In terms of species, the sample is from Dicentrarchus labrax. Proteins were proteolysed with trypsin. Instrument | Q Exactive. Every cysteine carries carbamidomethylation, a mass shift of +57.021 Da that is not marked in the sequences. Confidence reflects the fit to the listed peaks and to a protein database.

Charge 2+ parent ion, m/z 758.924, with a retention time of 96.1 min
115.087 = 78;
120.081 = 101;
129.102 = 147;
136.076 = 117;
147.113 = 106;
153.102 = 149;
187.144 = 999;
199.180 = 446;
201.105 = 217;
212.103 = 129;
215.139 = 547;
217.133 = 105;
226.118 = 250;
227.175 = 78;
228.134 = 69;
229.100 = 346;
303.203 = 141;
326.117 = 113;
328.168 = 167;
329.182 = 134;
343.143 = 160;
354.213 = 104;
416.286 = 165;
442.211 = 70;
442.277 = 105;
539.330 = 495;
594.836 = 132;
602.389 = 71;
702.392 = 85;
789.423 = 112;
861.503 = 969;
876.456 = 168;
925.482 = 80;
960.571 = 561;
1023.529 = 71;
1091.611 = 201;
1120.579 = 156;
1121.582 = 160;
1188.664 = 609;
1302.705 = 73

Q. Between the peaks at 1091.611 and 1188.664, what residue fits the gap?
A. Gap 97.053: proline (P), residue mass 97.053.

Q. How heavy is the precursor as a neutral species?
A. M = (m/z − 1.00728) × 2 = 1515.833 Da.

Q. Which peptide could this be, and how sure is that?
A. TLNPMVTGTSVLGVK (secure, 99%)

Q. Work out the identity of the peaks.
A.
187.144: a2
861.503: y9
1188.664: y12
960.571: y10
215.139: b2
229.100: int PM
201.105: int PM-CO
1091.611: y11
328.168: int PMV
416.286: y4
343.143: int NPM
129.102: y1-H2O
303.203: y3
329.182: b3
594.836: y12²⁺
212.103: int NP
147.113: y1
1302.705: y13
602.389: y6
442.211: int NPMV
228.134: int LN

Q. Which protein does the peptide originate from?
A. Proteasome subunit beta (A0A8C4ISF7), residues 40 to 54.

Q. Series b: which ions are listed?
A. b2 and b3.

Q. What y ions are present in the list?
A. y1, y3, y4, y6, y9, y10, y11, y12 and y13.

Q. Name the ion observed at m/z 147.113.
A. The peak at m/z 147.113 is the ion y1, which here means the last residue (K), charge 1+.